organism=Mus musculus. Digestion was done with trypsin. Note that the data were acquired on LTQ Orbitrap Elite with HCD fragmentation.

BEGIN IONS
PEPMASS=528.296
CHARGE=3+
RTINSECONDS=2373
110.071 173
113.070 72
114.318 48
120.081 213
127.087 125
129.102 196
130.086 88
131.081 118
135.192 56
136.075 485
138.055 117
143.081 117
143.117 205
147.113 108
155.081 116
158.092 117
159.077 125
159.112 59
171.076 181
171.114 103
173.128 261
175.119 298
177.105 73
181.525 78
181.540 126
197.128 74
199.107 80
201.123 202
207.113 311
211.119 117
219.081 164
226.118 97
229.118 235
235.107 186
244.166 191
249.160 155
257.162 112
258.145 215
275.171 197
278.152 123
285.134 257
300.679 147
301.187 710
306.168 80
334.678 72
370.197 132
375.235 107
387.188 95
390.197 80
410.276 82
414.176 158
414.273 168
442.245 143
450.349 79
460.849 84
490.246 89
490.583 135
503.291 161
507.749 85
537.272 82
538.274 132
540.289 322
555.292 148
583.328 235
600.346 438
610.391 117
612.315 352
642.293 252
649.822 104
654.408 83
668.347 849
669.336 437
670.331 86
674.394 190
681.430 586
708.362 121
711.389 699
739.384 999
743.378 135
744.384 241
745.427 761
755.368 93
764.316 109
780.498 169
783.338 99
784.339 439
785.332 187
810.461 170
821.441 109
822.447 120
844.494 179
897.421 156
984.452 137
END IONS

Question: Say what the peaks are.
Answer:
147.113,y1 +K
244.166,y2 +P
301.187,y3 +G
414.273,y4 +I
674.394,y6 +M[Oxidation]L
745.427,y7 +A
844.494,y8 +V
540.289,b6
306.168,b7^2 +A
668.347,b8 +G
334.678,b8^2
739.384,b9 +A
370.197,b9^2
129.102,y1-18
130.086,y1-17
610.391,y6-64
681.430,y7-64
780.498,y8-64
211.119,b2-17
711.389,a9

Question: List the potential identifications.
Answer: ARPTGGAGAVAM[Oxidation]LIGPK, almost certain

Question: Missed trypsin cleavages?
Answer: No.

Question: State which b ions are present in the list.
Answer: b6, b7, b8 and b9.